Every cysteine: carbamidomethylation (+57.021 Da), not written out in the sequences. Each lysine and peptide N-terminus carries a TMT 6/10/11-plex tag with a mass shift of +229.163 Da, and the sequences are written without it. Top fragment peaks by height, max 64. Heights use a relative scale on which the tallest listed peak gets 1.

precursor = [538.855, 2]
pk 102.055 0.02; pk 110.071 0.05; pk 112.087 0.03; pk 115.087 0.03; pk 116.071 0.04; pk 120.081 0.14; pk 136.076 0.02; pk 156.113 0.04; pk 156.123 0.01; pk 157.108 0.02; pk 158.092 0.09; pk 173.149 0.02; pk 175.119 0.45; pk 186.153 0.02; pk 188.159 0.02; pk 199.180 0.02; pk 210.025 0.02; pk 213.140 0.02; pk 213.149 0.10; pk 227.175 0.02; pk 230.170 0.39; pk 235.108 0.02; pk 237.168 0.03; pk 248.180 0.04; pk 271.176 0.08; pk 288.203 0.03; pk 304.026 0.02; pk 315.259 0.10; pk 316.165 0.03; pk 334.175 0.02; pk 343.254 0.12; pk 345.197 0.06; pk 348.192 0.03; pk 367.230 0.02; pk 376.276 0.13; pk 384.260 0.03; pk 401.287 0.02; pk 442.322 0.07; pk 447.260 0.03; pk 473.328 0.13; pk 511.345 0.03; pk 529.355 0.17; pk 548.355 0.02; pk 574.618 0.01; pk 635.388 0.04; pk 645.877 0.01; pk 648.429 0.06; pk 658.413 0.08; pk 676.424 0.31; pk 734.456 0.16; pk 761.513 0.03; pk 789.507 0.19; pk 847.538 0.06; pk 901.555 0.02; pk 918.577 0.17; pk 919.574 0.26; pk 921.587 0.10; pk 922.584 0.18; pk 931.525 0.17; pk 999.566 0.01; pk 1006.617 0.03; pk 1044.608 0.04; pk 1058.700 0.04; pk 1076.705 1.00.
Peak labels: y1+ = 175.12, y2+ = 288.20, y3+ = 401.29, y4+ = 548.36, y5+ = 635.39, y6+ = 734.46, b1+ = 343.25, b2+ = 442.32, b3+ = 529.36, b4+ = 676.42, b5+ = 789.51, y1-H2O+ = 157.11, y1-NH3+ = 158.09, y2-NH3+ = 271.18, y3-NH3+ = 384.26, b3-H2O+ = 511.35, b4-H2O+ = 658.41, a1+ = 315.26, a4+ = 648.43, a5+ = 761.51, precursor+ = 1076.71, int(VSF-H2O) = 316.17, int(VSF) = 334.18, int(SFL) = 348.19, int(VSFL) = 447.26, immonium R-NH3 = 112.09, immonium F = 120.08, whole tag = 230.17
ID: IVSFLLR [99%]
Formula: C49[13C]4H90N11[15N]O11; Calculated monoisotopic mass: 1075.6957 Da; Explained intensity: 65%; Bonds covered: 6 of 6; Stretches of unproven order: none

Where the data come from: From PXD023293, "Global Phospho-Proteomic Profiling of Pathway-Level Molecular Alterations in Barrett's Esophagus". The specimen is from Homo sapiens. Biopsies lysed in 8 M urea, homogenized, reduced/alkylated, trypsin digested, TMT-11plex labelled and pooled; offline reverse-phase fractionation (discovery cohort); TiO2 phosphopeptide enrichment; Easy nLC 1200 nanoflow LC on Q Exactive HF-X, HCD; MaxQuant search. Recorded for this sample: material: esophageal biopsy; multiplexed: Barrett's esophagus, paired adjacent normal and non-Barrett's control biopsies. Cleaved with trypsin. Spectra were acquired on Q Exactive HF-X. Where isotope peaks gave a fragment's charge, it was converted to its singly charged m/z.